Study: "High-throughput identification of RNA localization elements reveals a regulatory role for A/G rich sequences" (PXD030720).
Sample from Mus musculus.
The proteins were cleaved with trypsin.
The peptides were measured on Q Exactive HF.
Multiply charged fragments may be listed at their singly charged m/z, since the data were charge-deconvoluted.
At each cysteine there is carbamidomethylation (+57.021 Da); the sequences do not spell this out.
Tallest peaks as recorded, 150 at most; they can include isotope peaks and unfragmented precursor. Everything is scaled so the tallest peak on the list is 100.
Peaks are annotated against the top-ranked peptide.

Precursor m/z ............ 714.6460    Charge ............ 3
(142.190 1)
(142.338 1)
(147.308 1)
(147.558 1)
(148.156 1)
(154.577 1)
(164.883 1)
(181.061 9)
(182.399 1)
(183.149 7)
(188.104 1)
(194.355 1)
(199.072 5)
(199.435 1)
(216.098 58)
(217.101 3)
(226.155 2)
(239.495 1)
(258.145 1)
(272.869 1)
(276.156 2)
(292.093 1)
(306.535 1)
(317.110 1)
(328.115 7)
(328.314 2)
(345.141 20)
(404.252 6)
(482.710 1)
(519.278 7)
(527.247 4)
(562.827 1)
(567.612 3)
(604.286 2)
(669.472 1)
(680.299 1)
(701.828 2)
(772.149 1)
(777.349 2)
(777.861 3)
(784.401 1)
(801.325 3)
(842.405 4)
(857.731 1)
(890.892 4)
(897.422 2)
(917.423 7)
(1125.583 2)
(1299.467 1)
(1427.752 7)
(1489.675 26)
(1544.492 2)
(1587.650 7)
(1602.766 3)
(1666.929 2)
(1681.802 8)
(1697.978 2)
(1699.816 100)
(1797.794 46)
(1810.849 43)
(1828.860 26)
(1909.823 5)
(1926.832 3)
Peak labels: a2+ = 188.104; b2-NH3+ = 199.072; b2+ = 216.098; b2+ iso1 = 217.101; y2-H2O+ = 258.145; y2+ = 276.156; internal SND = 317.110; b3-NH3+ = 328.115; b3+ = 345.141; y3+ = 404.252; y4+ = 519.278; internal PISND = 527.247; y12-H3PO4++ = 701.828; y15-NH3++ = 890.892; y8-H3PO4+ = 917.423; y13-H3PO4+ = 1489.675; y13+ = 1587.650; y14-H3PO4+ = 1602.766; y15-H3PO4+ = 1699.816; y15+ = 1797.794; y16-H3PO4+ = 1828.860; y16-NH3+ = 1909.823; y16+ = 1926.832
Match: SQEPISNDQKVS[Phospho]DDDKEK
Conf.: 0.90
Elemental formula: C83H137N24O40P
Monoisotopic mass: 2140.9162 Da
Cleavages seen: 6 of 17
Taxon: Mus musculus
Measured neutral mass: 2140.916 Da
Order taken from the database: S1-Q2, P4-I5, S6-D14, E17-K18